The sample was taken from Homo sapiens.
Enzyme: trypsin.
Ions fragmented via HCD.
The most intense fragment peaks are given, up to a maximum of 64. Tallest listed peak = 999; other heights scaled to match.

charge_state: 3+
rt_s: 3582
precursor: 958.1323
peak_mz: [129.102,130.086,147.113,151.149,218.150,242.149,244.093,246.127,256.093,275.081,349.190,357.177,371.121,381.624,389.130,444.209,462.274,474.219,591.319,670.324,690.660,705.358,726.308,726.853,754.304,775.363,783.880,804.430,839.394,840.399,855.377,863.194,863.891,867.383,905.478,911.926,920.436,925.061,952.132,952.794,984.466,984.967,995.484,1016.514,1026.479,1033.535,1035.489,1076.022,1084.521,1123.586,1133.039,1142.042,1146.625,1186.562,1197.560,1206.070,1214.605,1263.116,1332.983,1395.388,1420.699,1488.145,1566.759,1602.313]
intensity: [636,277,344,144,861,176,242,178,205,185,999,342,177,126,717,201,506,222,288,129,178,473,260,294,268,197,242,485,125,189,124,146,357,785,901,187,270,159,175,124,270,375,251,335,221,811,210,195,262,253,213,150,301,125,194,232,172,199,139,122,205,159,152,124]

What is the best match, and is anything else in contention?
GSEDIDHLKKAEENC[+57.0215]LQTVNELMAK, probability 0.99

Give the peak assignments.
y3 = 349.190; y8 = 905.478; y2 = 218.150; y9 = 1033.535; b8 = 867.383; b4 = 389.130; y1-18 = 129.102; y4 = 462.274; y7 = 804.430; y6 = 705.358; b17^2 isotope = 984.967; b15^2 = 863.891; y1 = 147.113; int. NEL = 357.177; y9-17 = 1016.514; y10 = 1146.625; b13^2 = 726.853; y5 = 591.319; y1-17 = 130.086; b17^2 = 984.466; b16^2 = 920.436; b7 = 754.304; b19^2 = 1084.521; a7 = 726.308; b10 = 1123.586; b9 = 995.484; b14^2 = 783.880; int. EN = 244.093; b21^2 = 1206.070; b18-17^2 = 1026.479; b20-17^2 = 1133.039; y12 = 1420.699; b3-18 = 256.093; int. TVNE = 444.209; y13^2 = 775.363; b19-17^2 = 1076.022; b21-17^2 = 1197.560; b16-17^2 = 911.926; int. NC[+57.0215] = 275.081; b4-18 = 371.121; int. LQ = 242.149; precursor-18^3 = 952.132; b14 = 1566.759; a8 = 839.394; b15-17^2 = 855.377

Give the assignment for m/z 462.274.
That peak, m/z 462.274, is y4: the last 4 residues (LMAK), charge 1+.

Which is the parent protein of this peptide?
Structural maintenance of chromosomes protein 1B (SMC1B, Q8NDV3), residues 845 to 869.

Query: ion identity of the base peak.
That peak, m/z 349.190, is y3: the last 3 residues (MAK), charge 1+.

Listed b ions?
b4, b7, b8, b9, b10, b13, b14, b15, b16, b17, b19 and b21.